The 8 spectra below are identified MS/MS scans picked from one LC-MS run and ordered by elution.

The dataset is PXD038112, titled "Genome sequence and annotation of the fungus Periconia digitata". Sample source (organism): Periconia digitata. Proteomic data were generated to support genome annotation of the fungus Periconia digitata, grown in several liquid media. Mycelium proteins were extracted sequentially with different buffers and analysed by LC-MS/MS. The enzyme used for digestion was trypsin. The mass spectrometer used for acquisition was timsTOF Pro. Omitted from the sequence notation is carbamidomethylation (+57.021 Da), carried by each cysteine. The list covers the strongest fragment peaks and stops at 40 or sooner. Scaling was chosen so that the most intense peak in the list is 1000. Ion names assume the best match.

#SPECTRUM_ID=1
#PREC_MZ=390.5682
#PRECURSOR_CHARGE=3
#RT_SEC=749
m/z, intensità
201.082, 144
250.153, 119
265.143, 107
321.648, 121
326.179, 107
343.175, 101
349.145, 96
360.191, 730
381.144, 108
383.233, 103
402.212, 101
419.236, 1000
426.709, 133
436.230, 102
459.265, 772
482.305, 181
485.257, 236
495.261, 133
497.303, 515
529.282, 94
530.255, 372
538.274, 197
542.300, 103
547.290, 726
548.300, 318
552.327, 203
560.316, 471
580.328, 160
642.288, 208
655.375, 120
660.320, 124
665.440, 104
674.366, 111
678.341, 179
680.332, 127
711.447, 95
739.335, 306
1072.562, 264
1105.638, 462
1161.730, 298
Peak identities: 459.265: y5; 560.316: y6 +T; 497.303: b5; 711.447: b7 +LT; 343.175: y4-NH3; 542.300: y6-H2O
Interpretation: TGKPILTVAGGR
Confidence: very likely, 90%

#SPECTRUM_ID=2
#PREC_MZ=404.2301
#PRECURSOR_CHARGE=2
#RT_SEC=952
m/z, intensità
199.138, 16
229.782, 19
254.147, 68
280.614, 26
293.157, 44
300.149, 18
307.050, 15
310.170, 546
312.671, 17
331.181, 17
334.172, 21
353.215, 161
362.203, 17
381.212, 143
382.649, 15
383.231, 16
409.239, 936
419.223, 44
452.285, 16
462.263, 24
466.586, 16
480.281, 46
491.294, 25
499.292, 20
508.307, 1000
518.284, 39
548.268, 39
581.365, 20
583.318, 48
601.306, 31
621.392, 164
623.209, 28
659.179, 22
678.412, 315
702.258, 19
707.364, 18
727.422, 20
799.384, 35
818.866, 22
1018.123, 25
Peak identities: 310.170: y2 +YK; 409.239: y3 +V; 508.307: y4 +V; 621.392: y5 +I; 678.412: y6 +G; 300.149: b3 +EGI; 381.212: b4-H2O; 480.281: b5-H2O; 362.203: internal-VVY
Interpretation: EGIVVYK
Confidence: near certain, 99%

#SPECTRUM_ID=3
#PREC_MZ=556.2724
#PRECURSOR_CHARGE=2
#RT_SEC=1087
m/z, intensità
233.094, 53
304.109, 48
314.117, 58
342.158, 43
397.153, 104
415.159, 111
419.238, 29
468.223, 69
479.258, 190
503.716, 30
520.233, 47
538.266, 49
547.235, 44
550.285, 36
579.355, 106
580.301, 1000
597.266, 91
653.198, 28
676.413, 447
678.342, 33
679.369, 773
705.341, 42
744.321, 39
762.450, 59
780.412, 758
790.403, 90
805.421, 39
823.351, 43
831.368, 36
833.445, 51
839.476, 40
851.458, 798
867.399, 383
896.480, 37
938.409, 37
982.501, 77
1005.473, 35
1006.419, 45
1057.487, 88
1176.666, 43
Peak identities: 479.258: y4; 580.301: y5 +T; 679.369: y6 +V; 780.412: y7 +T; 851.458: y8 +A; 982.501: y9 +M; 833.445: y8-H2O; 314.117: b3-H2O; 415.159: b4-H2O; 233.094: a2
Interpretation: EMATVTFQGK
Confidence: near certain, 99%

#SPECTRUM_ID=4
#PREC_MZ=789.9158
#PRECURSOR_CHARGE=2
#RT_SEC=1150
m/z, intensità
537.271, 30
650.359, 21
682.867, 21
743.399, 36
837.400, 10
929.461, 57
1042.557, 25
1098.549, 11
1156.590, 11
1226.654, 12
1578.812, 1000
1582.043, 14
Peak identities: 743.399: y7; 929.461: y9 +GE; 1042.557: y10 +I; 1226.654: y12 +AL; 537.271: b6; 650.359: b7 +I; 1578.812: prec
Interpretation: SGAHALIGEPTEGALR
Confidence: very likely, 90%

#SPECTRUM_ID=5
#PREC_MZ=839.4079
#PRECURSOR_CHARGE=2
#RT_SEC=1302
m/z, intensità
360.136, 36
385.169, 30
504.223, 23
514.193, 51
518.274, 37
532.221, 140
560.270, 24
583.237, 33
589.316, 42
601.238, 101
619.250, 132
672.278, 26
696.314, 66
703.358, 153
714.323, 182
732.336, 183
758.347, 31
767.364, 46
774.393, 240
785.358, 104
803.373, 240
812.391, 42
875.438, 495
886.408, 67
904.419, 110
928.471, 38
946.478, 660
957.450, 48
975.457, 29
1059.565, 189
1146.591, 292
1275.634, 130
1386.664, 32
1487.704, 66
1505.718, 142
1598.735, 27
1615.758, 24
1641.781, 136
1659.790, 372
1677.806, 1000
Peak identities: 518.274: y4; 589.316: y5 +A; 703.358: y6 +N; 774.393: y7 +A; 875.438: y8 +T; 946.478: y9 +A; 1059.565: y10 +L; 1146.591: y11 +S; 1275.634: y12 +E; 1505.718: y14 +TE; 532.221: b5; 619.250: b6 +S; 732.336: b7 +L; 803.373: b8 +A; 904.419: b9 +T; 975.457: b10 +A; 928.471: y9-H2O; 1386.664: y13-H2O; 1487.704: y14-H2O; 385.169: b4-H2O; 601.238: b6-H2O; 714.323: b7-H2O; 785.358: b8-H2O; 886.408: b9-H2O; 957.450: b10-H2O; 504.223: a5; 1677.806: prec; 360.136: internal-TEE
Interpretation: ATTEESLATANAELEK
Confidence: near certain, 99%

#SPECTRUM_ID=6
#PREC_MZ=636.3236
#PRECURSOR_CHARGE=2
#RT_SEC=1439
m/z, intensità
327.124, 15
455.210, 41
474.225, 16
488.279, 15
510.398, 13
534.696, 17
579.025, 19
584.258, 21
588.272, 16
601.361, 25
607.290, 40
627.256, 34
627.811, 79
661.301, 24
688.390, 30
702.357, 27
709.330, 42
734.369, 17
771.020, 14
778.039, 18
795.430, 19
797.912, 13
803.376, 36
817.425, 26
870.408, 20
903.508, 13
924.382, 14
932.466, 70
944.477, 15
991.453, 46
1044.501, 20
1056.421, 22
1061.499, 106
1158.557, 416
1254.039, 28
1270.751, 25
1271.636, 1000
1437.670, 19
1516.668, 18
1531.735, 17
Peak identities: 488.279: y4; 601.361: y5 +I; 688.390: y6 +S; 817.425: y7 +E; 932.466: y8 +D; 1061.499: y9 +E; 1158.557: y10 +P; 455.210: b4; 584.258: b5 +E; 627.811: prec-NH3++; 1271.636: prec
Interpretation: LPEDESIEIAR
Confidence: near certain, 99%

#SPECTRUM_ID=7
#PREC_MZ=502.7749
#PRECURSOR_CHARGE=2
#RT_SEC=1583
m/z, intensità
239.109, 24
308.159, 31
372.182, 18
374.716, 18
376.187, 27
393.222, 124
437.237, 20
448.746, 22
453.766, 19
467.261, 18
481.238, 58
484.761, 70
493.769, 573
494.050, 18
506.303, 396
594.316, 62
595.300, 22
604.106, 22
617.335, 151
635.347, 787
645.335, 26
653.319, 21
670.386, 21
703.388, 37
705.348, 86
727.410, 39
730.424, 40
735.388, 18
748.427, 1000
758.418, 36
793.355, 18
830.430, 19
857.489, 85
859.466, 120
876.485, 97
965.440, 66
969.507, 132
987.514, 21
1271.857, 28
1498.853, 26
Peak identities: 393.222: y3 +FAR; 506.303: y4 +L; 635.347: y5 +E; 748.427: y6 +L; 374.716: y6++; 876.485: y7 +Q; 830.430: b7; 617.335: y5-H2O; 730.424: y6-H2O; 859.466: y7-NH3; 239.109: b2-H2O; 481.238: b4-H2O; 594.316: b5-H2O; 595.300: b5-NH3; 493.769: prec-H2O++
Interpretation: QQLELFAR
Confidence: near certain, 99%

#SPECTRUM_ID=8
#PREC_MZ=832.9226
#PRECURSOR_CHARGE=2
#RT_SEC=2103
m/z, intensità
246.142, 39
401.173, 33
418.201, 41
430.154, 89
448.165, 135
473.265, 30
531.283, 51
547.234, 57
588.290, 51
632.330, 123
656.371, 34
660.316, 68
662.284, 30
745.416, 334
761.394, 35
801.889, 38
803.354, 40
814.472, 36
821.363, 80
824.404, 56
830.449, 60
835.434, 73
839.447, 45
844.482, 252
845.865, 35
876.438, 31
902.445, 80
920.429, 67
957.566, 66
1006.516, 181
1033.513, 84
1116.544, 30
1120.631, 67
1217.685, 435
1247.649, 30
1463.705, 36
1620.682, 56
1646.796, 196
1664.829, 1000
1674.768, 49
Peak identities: 418.201: y4; 531.283: y5 +L; 632.330: y6 +T; 745.416: y7 +L; 844.482: y8 +V; 957.566: y9 +L; 1120.631: y10 +Y; 1217.685: y11 +P; 448.165: b5; 821.363: b8 +PYL; 920.429: b9 +V; 1033.513: b10 +L; 1247.649: b12 +TL; 401.173: y4-NH3; 430.154: b5-H2O; 803.354: b8-H2O; 1116.544: b11-H2O; 824.404: prec-NH3++; 1664.829: prec
Interpretation: SGTSDPYLVLTLGDAR
Confidence: near certain, 99%